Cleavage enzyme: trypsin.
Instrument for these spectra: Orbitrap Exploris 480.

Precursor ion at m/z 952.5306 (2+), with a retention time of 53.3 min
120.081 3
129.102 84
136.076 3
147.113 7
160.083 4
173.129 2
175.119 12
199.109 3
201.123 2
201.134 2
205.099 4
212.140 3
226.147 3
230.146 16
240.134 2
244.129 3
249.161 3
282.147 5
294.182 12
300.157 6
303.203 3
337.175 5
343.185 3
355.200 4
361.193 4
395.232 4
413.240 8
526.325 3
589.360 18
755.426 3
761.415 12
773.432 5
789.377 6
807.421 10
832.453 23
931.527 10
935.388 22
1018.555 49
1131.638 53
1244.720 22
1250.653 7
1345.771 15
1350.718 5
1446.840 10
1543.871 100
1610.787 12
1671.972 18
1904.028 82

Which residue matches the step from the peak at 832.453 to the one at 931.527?
With a residue mass of 99.068, valine (V) matches the gap of 99.074.

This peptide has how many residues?
18 residues long.

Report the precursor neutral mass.
Computed: 1903.047 Da. Method: (m/z − 1.00728) × 2.

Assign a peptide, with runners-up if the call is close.
MTKPTTIISVAGDTVTLR (prob. 0.99)

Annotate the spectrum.
IS-CO internal 173.13, y1 175.12, PT internal 199.11, IS internal 201.12, a2 205.10, PTT-H2O internal 282.15, PTT internal 300.16, b3-H2O 343.19, b3 361.19, PTTI internal 413.24, PTTII internal 526.33, y5 589.36, y7 761.42, b7 773.43, y8 832.45, y9 931.53, y10 1018.56, y11 1131.64, y12 1244.72, y13 1345.77, y15 1543.87, y16 1671.97

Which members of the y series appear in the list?
y1, y5, y7, y8, y9, y10, y11, y12, y13, y15 and y16.

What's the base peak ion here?
Ion: y15. m/z: 1543.871. Corresponds to the last 15 residues (PTTIISVAGDTVTLR), charge 1+.